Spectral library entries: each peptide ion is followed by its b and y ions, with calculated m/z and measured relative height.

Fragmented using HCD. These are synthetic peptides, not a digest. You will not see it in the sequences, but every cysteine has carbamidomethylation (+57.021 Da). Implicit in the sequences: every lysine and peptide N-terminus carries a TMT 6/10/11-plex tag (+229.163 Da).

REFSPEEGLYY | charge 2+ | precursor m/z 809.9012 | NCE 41
182.081	22.0 = y1
345.145	25.0 = y2
386.271	25.0 = b1
423.737	11.0 = b5++
488.258	70.0 = b6++
515.314	15.0 = b2
552.780	69.0 = b7++
581.291	100.0 = b8++
637.833	5.0 = b9++
662.382	13.0 = b3
749.414	20.0 = b4
846.467	5.0 = b5
975.510	40.0 = b6
1104.552	42.0 = b7
1161.574	63.0 = b8
1274.658	5.0 = b9

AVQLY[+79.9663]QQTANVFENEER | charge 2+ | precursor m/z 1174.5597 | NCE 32
175.119	45.0 = y1
301.207	95.0 = b1
304.162	36.0 = y2
400.276	100.0 = b2
433.204	11.0 = y3
528.334	81.0 = b3
547.247	38.0 = y4
641.418	41.0 = b4
676.290	14.0 = y5
823.358	26.0 = y6
884.448	19.0 = b5
922.427	10.0 = y7
1012.507	12.0 = b6
1036.469	12.0 = y8
1107.506	12.0 = y9
1140.565	12.0 = b7
1208.554	12.0 = y10
1241.613	3.0 = b8
1312.650	3.0 = b9
1336.613	5.0 = y11
1426.693	3.0 = b10
1464.671	5.0 = y12
1525.761	4.0 = b11
1707.701	3.0 = y13
1820.785	2.0 = y14

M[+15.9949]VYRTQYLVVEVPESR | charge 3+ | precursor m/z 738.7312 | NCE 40
175.119	46.0 = y1
244.627	1.0 = y4++
262.151	100.0 = y2
377.206	3.0 = b1
391.194	1.0 = y3
398.223	1.0 = b4++
476.274	4.0 = b2
488.246	36.0 = y4
512.776	2.0 = b6++
587.315	42.0 = y5
594.308	4.0 = b7++
639.337	3.0 = b3
650.850	5.0 = b8++
700.384	6.0 = b9++
716.357	21.0 = y6
749.918	4.0 = b10++
788.428	3.0 = y13++
814.439	4.0 = b11++
815.426	40.0 = y7
869.960	3.0 = y14++
896.486	3.0 = b5
914.494	29.0 = y8
919.494	9.0 = y15++
977.021	2.0 = b14++
1027.578	17.0 = y9
1190.642	11.0 = y10
1318.700	10.0 = y11
1419.748	6.0 = y12

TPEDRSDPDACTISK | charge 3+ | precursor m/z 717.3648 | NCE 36
331.218	13.0 = b1
376.276	7.0 = y1
414.724	3.0 = b5++
458.240	2.0 = b6++
463.308	15.0 = y2
515.754	100.0 = b7++
557.313	7.0 = b3
576.392	7.0 = y3
621.794	25.0 = b9++
672.340	7.0 = b4
677.440	6.0 = y4
737.328	2.0 = b11++
739.877	7.0 = y11++
787.851	2.0 = b12++
797.391	5.0 = y12++
837.470	4.0 = y5
844.393	2.0 = b13++
887.909	2.0 = b14++
908.507	20.0 = y6
910.438	14.0 = y14++
1023.534	1.0 = y7
1030.500	5.0 = b7
1120.587	39.0 = y8
1242.580	2.0 = b9

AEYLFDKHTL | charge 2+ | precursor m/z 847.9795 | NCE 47
132.102	1.0 = y1
233.150	1.0 = y2
301.207	44.0 = b1
370.208	7.0 = y3
430.250	100.0 = b2
593.313	57.0 = b3
663.379	1.0 = b7++
706.397	24.0 = b4
727.466	7.0 = y4
842.493	4.0 = y5
853.466	6.0 = b5
968.493	20.0 = b6
989.562	2.0 = y6

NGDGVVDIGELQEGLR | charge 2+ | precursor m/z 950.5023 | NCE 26
175.119	13.0 = y1
344.213	12.0 = b1
345.224	23.0 = y3
401.235	5.0 = b2
474.267	3.0 = y4
516.262	100.0 = b3
573.283	5.0 = b4
602.326	3.0 = y5
672.351	23.0 = b5
715.410	19.0 = y6
771.420	19.0 = b6
844.452	3.0 = y7
886.447	98.0 = b7
901.474	18.0 = y8
999.531	17.0 = b8
1014.558	91.0 = y9
1056.552	3.0 = b9
1129.585	16.0 = y10
1185.595	16.0 = b10
1228.653	15.0 = y11
1298.679	7.0 = b11
1384.743	66.0 = y13
1499.770	3.0 = y14
1555.780	9.0 = b13
1556.792	15.0 = y15

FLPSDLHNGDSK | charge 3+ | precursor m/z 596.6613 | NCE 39
376.276	11.0 = y1
377.239	28.0 = b1
443.733	20.0 = y6++
463.308	49.0 = y2
490.323	52.0 = b2
500.275	5.0 = y7++
520.292	5.0 = b7++
577.314	5.0 = b8++
578.335	10.0 = y3
587.375	1.0 = b3
605.825	1.0 = b9++
635.356	40.0 = y4
649.831	4.0 = y10++
663.338	2.0 = b10++
674.407	4.0 = b4
706.373	1.0 = y11++
749.399	50.0 = y5
789.434	100.0 = b5
886.458	5.0 = y6
902.518	30.0 = b6

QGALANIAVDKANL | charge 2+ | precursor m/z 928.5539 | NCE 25
358.229	44.0 = b1
415.250	9.0 = b2
486.287	29.0 = b3
599.371	42.0 = b4
670.409	26.0 = b5
674.440	100.0 = y4
770.467	46.0 = b11++
784.451	16.0 = b6
789.467	25.0 = y5
805.985	87.0 = b12++
863.007	76.0 = b13++
888.535	17.0 = y6
897.536	49.0 = b7
959.572	38.0 = y7
968.573	20.0 = b8
1067.641	23.0 = b9
1072.656	19.0 = y8
1182.668	48.0 = b10
1186.699	30.0 = y9
1257.736	21.0 = y10
1370.820	16.0 = y11
1498.879	13.0 = y13

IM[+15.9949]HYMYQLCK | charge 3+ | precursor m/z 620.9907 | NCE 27
268.657	9.0 = y2++
314.178	15.0 = b3++
325.199	4.0 = y3++
343.254	3.0 = b1
376.276	31.0 = y1
389.228	7.0 = y4++
395.710	68.0 = b4++
461.230	68.0 = b5++
470.760	7.0 = y5++
490.290	8.0 = b2
536.306	88.0 = y2
542.761	48.0 = b6++
606.791	100.0 = b7++
617.812	2.0 = y7++
627.349	28.0 = b3
649.390	69.0 = y3
663.333	21.0 = b8++
777.449	28.0 = y4
790.412	8.0 = b4
921.452	10.0 = b5
940.512	23.0 = y5
1071.553	7.0 = y6
1084.516	7.0 = b6